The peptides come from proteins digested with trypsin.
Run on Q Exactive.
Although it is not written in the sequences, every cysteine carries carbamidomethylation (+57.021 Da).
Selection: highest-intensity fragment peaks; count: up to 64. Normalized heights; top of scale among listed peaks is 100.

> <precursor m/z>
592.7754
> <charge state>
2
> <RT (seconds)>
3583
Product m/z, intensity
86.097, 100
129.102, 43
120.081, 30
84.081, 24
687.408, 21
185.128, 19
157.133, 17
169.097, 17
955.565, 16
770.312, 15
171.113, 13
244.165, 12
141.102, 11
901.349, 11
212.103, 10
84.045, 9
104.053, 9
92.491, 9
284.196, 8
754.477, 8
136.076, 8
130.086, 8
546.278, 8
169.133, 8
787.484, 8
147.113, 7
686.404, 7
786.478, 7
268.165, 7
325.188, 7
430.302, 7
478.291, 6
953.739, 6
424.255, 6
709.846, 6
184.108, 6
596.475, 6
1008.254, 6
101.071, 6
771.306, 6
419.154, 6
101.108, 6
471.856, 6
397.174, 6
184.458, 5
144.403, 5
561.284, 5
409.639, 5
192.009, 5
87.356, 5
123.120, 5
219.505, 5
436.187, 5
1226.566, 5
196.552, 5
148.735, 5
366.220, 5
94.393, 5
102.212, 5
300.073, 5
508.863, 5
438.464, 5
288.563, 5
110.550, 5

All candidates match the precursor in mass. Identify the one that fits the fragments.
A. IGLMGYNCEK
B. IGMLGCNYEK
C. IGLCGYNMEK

Chosen: A (IGLMGYNCEK).

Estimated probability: 99%
Fragment assignments: 84.045 (E-H2O immonium), 84.081 (K-NH3 immonium), 86.097 (L/I immonium), 101.108 (K immonium), 104.053 (M immonium), 129.102 (y1-H2O), 130.086 (y1-NH3), 136.076 (Y immonium), 147.113 (y1), 171.113 (b2), 284.196 (b3), 436.187 (y3), 770.312 (y6), 901.349 (y7)